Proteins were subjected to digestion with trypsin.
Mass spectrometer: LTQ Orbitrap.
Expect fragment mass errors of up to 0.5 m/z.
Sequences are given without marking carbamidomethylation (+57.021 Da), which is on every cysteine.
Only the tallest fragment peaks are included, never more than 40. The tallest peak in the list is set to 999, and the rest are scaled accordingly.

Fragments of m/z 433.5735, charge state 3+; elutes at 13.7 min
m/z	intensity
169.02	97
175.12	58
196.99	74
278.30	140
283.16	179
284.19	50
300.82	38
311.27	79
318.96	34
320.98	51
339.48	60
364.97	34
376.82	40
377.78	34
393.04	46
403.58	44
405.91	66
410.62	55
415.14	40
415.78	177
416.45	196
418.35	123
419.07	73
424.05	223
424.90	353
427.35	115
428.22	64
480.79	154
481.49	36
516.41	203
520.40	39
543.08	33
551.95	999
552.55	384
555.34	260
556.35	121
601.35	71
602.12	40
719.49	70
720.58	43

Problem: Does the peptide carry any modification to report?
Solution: No, none to report.

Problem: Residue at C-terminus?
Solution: R, arginine.

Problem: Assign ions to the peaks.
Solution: 175.12 is y1 +R, 480.79 is y9++, 516.41 is y10++ +A, 551.95 is y11++ +A, 601.35 is y12++ +V, 339.48 is b4

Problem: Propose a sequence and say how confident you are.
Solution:
#1 PVAAASSDSIKPR, probability 99%

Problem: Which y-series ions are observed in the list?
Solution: y1, y9, y10, y11 and y12.